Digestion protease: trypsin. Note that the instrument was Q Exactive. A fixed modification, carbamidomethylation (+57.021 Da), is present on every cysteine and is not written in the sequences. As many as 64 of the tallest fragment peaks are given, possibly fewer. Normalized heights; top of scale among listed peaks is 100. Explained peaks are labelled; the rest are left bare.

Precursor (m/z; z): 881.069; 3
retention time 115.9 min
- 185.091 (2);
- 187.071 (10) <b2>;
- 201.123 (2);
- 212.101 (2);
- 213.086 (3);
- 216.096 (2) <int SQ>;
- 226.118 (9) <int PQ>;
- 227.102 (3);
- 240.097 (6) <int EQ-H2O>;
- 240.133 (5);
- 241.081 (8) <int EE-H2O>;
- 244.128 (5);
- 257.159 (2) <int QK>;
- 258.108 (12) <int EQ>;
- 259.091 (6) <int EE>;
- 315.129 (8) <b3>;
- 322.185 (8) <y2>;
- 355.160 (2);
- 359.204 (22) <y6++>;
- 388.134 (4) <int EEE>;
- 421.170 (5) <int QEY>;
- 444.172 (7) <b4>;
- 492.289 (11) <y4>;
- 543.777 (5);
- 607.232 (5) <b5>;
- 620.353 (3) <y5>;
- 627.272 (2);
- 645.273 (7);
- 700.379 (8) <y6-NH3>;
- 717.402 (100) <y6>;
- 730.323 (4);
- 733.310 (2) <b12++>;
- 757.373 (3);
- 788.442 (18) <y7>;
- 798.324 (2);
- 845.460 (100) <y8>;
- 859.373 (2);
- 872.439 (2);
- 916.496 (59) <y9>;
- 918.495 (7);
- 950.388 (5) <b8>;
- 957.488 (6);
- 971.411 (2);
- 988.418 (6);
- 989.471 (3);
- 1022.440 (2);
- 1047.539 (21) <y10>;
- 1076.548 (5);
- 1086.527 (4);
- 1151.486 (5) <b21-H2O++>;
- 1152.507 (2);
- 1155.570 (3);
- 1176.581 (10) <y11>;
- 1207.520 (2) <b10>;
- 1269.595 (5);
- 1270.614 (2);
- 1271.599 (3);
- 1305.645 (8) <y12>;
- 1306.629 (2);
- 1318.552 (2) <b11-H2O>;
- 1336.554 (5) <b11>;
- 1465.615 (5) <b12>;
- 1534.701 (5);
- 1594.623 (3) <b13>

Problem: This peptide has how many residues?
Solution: Length: 23 residues.

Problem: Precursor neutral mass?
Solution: 2640.185 Da, calculated as (m/z − 1.00728) × 3.

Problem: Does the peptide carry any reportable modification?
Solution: No, nothing to report.

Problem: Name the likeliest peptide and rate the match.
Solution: {"GEQEYSQQKEEEEMAGAPQGLFR": "99%"}